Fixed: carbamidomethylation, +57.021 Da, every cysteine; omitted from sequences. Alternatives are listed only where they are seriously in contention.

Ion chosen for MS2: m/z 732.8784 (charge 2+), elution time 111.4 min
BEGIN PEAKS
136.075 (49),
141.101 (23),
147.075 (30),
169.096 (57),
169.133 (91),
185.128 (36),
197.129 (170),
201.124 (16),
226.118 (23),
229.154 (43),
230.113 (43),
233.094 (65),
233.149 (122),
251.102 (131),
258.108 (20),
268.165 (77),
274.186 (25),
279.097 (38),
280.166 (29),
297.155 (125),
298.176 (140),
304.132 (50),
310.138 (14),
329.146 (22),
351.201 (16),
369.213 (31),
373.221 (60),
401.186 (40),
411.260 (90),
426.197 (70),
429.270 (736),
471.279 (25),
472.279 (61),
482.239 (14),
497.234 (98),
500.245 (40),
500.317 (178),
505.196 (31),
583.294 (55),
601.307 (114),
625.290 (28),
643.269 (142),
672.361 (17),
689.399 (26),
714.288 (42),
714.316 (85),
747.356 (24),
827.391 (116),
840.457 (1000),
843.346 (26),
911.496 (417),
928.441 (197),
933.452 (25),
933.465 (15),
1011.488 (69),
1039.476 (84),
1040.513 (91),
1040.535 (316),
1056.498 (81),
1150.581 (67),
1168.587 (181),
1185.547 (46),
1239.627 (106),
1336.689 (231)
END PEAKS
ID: GAPAQEAPAAEVPTR
Confidence: 0.99
Competing matches: none found
Molecular formula: C62H101N19O22
Error: +3.7 ppm
Matched intensity: 52%
Bonds covered: 9 of 14
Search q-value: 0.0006
Protein match: Metal-sulfur cluster biosynthetic enzyme (APY09_07445, A0A0V8RQS7)
Protein's organism: Schaalia odontolytica
Precursor neutral mass: 1463.742 Da
Order taken from the database: G1-A2, P8-A9, A10-E11, P13-R15
Annotation:
141.101	int(AP-CO)
169.096	int(AP)
169.133	int(VP-CO)
197.129	int(VP)
226.118	b3
230.113	int(QE-CO)
258.108	int(QE)
280.166	int(VPT-H2O)
297.155	b4
298.176	int(VPT)
329.146	int(AQE)
373.221	y3
426.197	int(PAQE)
472.279	y4
497.234	int(PAQEA)
625.290	b7
672.361	y6
840.457	y8
911.496	y9
1040.535	y10
1150.581	y11-H2O
1168.587	y11
1239.627	y12
1336.689	y13

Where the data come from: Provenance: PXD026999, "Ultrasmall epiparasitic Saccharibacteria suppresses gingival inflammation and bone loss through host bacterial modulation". The biological source of the sample is Schaalia odontolytica. Experimental condition: material: cell wall; medium: brain heart infusion (BHI) broth; time: 24 h growth; extract: mutanolysin-released cell wall proteins. The peptides result from digestion with trypsin. Instrument used: Orbitrap Fusion.